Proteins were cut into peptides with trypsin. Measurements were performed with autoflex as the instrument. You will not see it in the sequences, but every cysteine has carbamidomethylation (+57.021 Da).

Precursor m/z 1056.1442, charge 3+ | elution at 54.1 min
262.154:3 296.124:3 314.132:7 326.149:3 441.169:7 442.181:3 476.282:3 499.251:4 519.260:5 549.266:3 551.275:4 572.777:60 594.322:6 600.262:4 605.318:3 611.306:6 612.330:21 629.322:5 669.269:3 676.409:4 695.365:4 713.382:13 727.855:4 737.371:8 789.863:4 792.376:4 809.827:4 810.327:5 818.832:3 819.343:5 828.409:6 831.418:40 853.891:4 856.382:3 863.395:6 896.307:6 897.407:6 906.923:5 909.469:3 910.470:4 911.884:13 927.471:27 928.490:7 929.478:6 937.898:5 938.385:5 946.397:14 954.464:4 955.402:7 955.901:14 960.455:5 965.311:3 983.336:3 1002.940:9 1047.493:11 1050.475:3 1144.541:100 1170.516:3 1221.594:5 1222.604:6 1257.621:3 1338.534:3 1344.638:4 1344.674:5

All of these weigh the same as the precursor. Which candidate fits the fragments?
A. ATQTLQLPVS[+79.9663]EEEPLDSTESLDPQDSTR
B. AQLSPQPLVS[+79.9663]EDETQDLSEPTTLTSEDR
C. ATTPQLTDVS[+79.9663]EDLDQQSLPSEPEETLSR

Choice C (ATTPQLTDVS[+79.9663]EDLDQQSLPSEPEETLSR). b and y ions matched: 0 for A, 0 for B and 17 for C.

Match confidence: 90%
Alternative assignments: ATTPQLTDVSEDLDQQS[+79.9663]LPSEPEETLSR, probability 5%
Interpreted peaks for the leading candidate:
1144.541  y10+
572.777  y10++
831.418  y7+
927.471  b9+
612.330  b6+
713.382  b7+
1047.493  y9+
314.132  internal PSE
828.409  b8+
594.322  b6-H2O+
1344.674  y12+
629.322  y11++
960.455  y8+
695.365  b7-H2O+
792.376  y14-NH3++
910.470  b9-NH3+
499.251  b5+
727.855  y13-H2O++
296.124  internal PSE-H2O
1257.621  y11+
669.269  internal PSEPEE
476.282  y4+
909.469  b9-H2O+
1338.534  b12+
1050.475  precursor-NH3+++
262.154  y2+
605.318  y5+